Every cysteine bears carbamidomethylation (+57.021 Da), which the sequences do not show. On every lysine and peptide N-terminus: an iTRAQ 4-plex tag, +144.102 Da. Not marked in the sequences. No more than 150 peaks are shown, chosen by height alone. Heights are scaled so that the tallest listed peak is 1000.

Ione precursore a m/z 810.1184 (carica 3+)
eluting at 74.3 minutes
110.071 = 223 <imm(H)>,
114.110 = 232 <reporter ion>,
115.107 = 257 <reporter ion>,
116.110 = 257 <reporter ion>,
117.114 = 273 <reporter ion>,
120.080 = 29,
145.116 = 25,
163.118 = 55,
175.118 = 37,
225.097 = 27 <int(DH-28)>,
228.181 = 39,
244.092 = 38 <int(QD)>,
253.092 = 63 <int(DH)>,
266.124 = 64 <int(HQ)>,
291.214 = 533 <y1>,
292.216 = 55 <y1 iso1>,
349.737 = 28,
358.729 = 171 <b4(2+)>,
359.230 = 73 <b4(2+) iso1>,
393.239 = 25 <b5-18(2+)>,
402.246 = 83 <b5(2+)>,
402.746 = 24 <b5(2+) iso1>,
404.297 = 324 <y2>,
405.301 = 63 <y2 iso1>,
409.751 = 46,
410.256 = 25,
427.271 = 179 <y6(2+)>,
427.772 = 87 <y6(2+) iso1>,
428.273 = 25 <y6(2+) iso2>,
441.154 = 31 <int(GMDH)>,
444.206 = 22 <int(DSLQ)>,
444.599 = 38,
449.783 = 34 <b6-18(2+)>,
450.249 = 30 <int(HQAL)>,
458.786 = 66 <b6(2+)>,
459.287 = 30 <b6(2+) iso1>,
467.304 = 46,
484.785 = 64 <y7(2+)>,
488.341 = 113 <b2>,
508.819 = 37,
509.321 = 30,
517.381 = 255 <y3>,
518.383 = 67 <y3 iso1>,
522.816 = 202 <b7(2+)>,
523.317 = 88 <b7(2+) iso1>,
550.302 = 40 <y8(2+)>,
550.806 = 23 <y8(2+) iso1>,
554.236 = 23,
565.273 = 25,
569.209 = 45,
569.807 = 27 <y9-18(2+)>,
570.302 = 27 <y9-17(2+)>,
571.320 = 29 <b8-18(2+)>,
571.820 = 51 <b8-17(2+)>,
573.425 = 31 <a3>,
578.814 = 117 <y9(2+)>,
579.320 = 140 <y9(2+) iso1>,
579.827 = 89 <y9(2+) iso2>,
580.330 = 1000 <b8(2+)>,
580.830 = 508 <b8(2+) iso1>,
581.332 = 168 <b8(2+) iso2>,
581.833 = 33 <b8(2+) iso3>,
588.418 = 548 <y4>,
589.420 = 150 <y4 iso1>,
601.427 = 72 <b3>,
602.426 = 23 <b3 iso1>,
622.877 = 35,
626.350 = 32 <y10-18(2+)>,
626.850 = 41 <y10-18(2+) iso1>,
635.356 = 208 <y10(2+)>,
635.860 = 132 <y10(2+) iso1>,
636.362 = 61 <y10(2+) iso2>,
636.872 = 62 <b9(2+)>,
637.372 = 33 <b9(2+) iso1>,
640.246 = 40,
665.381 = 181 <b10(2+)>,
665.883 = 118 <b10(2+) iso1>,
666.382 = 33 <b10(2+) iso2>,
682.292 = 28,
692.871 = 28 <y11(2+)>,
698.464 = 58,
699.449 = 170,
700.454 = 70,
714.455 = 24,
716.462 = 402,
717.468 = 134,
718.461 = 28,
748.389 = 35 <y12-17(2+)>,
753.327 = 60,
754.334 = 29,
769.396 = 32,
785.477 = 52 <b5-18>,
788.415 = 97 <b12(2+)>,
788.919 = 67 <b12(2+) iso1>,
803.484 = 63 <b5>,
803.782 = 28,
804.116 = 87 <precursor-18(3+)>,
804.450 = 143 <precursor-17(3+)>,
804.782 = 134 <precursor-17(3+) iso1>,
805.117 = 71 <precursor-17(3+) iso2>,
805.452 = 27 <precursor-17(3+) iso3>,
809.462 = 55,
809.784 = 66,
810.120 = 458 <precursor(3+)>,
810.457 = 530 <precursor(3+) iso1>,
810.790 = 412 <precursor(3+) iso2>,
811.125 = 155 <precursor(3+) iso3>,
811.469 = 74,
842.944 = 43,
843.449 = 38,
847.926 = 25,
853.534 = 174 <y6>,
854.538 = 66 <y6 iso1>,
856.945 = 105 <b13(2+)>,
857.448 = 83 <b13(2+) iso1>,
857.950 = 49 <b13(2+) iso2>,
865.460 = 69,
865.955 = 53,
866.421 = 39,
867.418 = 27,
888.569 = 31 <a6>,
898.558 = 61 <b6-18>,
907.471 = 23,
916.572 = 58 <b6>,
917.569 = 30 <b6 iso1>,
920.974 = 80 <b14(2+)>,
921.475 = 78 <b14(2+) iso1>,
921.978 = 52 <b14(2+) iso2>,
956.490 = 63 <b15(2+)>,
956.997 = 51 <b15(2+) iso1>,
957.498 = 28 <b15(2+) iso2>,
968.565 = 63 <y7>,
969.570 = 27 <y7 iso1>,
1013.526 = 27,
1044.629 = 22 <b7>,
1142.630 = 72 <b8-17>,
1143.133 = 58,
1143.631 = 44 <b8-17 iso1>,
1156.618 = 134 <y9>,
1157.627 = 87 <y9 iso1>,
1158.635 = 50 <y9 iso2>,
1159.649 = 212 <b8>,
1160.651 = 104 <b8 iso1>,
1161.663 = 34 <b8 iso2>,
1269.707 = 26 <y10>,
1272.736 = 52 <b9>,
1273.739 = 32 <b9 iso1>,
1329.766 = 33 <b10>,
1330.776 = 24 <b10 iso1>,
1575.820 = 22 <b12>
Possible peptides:
1. AKLDSLQDIGMDHQALLK - 99%
Chemical formula: C98[13C]9H182N27[15N]3O31S
Monoisotopic mass: 2427.3521 Da
Bond coverage: 16 of 17
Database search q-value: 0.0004
Stretches of unproven order: A1-K2

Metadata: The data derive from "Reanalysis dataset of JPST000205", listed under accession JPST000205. The specimen is from Homo sapiens. Recorded for this sample: strain: HCT116; material: cells; health: colorectal cancer; itraq mix: metastatic clone (116, 117) vs non-metastatic parent clone (114, 115). Digestion of the proteins employed trypsin. Acquired on LTQ Orbitrap Velos.